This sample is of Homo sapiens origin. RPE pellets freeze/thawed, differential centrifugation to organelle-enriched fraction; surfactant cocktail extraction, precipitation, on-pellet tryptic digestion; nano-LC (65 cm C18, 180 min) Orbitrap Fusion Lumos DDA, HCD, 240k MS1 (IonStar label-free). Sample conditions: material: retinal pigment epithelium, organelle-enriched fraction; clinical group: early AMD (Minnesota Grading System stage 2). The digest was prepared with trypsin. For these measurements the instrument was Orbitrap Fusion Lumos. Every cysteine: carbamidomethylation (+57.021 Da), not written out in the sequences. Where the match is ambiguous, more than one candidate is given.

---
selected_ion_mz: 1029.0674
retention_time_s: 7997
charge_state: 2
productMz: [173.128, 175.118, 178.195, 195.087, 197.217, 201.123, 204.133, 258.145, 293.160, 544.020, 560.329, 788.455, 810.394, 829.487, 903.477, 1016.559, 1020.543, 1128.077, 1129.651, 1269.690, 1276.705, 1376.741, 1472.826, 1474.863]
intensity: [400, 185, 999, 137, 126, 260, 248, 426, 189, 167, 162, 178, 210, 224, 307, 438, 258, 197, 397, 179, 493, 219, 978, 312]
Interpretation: TVGVNNPVFLLDEVDKLGK
Posterior probability: 0.99
Next best: none close
Molecular formula: C93H153N23O29
Explained intensity: 59%
Backbone bonds with an ion: 9 of 18
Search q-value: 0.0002
Protein: Lon protease homolog 2, peroxisomal (LONP2, Q86WA8)
Organism: Homo sapiens
Measured neutral mass: 2056.120 Da
Order not fixed by the main ion series: T1-V2, V4-N6, P7-V8, E13-L17, G18-K19
Explained peaks: {"a2+": 173.128, "b2+": 201.123, "y2+": 204.133, "b3+": 258.145, "y7+": 788.455, "y8+": 903.477, "y9+": 1016.559, "p-NH3++": 1020.543, "y10+": 1129.651, "b12+": 1269.690, "y11+": 1276.705, "y13+": 1472.826}